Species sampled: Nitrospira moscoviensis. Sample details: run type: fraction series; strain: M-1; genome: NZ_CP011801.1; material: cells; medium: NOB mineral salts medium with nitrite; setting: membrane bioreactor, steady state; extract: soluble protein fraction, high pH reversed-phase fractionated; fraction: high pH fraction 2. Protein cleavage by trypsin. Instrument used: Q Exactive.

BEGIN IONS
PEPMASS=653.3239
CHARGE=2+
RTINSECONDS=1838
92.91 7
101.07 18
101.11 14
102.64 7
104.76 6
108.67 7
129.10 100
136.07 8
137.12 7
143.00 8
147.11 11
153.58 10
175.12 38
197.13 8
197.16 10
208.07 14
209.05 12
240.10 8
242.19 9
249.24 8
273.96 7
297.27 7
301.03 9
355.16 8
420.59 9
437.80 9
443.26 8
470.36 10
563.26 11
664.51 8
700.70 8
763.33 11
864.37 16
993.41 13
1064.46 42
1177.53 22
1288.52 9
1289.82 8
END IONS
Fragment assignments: 101.11 a1, 175.12 y1, 242.19 b2, 563.26 y5, 763.33 y7, 864.37 y8, 993.41 y9, 1064.46 y10, 1177.53 y11
Best candidate: KLAETAEAMADR (99%)
Chemical formula: C53H92N16O20S
Precursor error: -4.7 ppm
Intensity explained: 33%
Bonds covered: 7 of 11
Residues whose order the peaks leave open: A6-E7, A8-D11